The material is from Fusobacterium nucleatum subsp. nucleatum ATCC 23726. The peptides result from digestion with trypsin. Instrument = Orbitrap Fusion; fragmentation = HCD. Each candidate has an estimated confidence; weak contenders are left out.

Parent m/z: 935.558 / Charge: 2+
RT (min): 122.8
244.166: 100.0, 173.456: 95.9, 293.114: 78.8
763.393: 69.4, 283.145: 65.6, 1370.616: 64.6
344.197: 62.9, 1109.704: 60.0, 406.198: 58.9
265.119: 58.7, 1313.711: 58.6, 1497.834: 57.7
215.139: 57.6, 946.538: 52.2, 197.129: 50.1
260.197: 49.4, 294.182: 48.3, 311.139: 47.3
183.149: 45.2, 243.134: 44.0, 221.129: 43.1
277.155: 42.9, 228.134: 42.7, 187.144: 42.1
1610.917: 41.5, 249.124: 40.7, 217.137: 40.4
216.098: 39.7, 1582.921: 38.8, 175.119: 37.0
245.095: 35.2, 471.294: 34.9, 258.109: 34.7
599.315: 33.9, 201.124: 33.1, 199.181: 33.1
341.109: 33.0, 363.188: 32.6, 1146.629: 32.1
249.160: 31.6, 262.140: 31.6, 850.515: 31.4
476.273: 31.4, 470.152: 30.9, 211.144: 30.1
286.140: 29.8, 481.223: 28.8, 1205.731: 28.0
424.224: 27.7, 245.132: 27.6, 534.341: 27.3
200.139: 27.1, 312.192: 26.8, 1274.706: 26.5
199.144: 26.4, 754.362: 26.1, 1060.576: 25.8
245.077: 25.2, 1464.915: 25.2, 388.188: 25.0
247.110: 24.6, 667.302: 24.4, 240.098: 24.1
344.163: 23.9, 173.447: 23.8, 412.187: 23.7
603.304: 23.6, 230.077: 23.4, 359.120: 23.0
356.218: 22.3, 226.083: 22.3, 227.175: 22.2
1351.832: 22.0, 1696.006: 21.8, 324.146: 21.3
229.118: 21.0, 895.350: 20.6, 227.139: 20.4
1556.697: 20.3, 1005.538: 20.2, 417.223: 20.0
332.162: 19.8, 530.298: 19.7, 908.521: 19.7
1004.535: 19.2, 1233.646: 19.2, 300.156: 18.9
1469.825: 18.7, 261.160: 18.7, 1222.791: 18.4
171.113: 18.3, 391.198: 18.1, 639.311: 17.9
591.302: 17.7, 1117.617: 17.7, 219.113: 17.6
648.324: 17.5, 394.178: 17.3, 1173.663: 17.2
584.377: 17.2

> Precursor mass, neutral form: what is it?
The neutral mass is 1869.101 Da, from (m/z − 1.00728) × 2.

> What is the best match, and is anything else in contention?
EYLLELPLRADIALIK
How sure: almost certain, 99%

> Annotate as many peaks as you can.
  260.197 y2
  265.119 a2
  293.114 b2
  388.188 b3-18
  406.198 b3
  648.324 b5
  1109.704 y10
  1222.791 y11
  1313.711 b11
  1351.832 y12
  1464.915 y13
  1497.834 b13
  1582.921 a14
  1610.917 b14
Likely also present: LTFYLMPM(ox)VHWPESMATYDITDK (3+, m/z 935.77): b2 215.139, y2 262.140, y3 363.188, y4 476.273, y5 591.302, y6 754.362, y12 1370.616, y13 1556.697